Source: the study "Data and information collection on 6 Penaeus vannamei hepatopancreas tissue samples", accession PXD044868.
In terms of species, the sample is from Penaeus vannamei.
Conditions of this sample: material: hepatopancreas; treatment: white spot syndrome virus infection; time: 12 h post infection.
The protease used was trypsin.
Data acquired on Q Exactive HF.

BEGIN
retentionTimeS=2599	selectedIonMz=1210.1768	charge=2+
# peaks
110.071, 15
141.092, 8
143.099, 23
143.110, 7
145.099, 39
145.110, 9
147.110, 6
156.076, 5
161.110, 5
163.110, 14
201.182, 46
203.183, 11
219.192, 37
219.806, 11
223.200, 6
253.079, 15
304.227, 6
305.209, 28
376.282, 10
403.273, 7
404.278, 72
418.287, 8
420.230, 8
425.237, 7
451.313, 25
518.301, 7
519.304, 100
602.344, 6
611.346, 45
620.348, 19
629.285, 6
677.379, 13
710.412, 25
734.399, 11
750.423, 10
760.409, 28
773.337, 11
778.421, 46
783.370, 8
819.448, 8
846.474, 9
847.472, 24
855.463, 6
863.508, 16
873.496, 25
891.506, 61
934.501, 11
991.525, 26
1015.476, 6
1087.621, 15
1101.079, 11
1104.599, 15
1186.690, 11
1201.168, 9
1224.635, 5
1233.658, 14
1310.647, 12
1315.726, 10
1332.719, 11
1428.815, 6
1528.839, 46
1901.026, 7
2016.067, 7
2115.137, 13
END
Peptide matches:
1. [iTRAQ8plex]-VDTGTLPVVEIGSHVC[Carbamidomethyl]K[iTRAQ8plex] (confidence 0.99)
Monoisotopic mass: 2418.3402 Da; Mass error: -0.5 ppm; Explained intensity: 68%; Backbone bonds with an ion: 15 of 16; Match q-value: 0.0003; Source protein: Uncharacterized protein (C7M84_009146, A0A3R7M492); Organism: Penaeus vannamei; Neutral mass: 2418.339 Da; Order not shown by the fragments: P7-V8
Ion assignments: 110.071 imm(H) | 305.209 tag ion | 376.282 a1 | 404.278 b1 | 425.237 int. PVVE | 451.313 y1 | 519.304 b2 | 602.344 b3-18 | 611.346 y2 | 620.348 b3 | 677.379 b4 | 710.412 y3 | 750.423 a5 | 760.409 b5-18 | 778.421 b5 | 846.474 b14-18^2+ | 847.472 y4 | 855.463 b14^2+ | 863.508 a6 | 873.496 b6-18 | 891.506 b6 | 934.501 y5 | 991.525 y6 | 1087.621 b8 | 1104.599 y7 | 1186.690 b9 | 1201.168 precursor-18^2+ | 1233.658 y8 | 1315.726 b10 | 1332.719 y9 | 1428.815 b11 | 1528.839 y11 | 1901.026 y15 | 2016.067 y16